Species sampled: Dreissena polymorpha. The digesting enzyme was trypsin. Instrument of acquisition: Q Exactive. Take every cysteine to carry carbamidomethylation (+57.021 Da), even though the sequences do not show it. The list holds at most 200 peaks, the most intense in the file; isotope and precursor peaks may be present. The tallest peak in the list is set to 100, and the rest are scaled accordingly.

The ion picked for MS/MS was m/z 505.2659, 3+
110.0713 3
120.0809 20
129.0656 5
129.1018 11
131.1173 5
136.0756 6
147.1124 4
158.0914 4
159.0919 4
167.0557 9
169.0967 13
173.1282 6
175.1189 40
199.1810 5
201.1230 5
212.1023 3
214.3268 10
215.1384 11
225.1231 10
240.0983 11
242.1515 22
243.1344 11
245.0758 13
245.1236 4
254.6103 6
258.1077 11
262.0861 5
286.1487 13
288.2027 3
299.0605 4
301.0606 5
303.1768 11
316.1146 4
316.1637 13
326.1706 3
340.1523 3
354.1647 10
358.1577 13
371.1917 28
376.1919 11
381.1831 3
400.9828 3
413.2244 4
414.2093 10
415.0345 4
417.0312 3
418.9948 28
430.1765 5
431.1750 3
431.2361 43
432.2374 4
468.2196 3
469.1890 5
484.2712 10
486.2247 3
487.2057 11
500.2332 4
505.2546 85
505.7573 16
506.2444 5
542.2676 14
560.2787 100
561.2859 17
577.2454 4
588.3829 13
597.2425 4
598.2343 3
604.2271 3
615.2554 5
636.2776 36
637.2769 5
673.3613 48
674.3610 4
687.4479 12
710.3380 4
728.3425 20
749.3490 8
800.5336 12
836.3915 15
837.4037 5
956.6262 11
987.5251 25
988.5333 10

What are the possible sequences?
IQELEDLLEQQR (prob. 99%)

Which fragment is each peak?
560.2787  y4
673.3613  y5
431.2361  y3
175.1189  y1
371.1917  b3
242.1515  b2
728.3425  b6
561.2859  y4 13C
542.2676  y4-H2O
358.1577  internal-LED
245.0758  internal-ED
286.1487  y2-NH3
487.2057  internal-ELED
258.1077  internal-QE
240.0983  internal-QE-H2O
215.1384  internal-EL-CO
243.1344  internal-EL
303.1768  y2
484.2712  b4
354.1647  b3-NH3
414.2093  y3-NH3
225.1231  b2-NH3
674.3610  y5 13C
500.2332  internal-QELE
432.2374  y3 13C
413.2244  y3-H2O
710.3380  b6-H2O
158.0914  y1-NH3
340.1523  internal-LED-H2O

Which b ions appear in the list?
b2, b3, b4 and b6.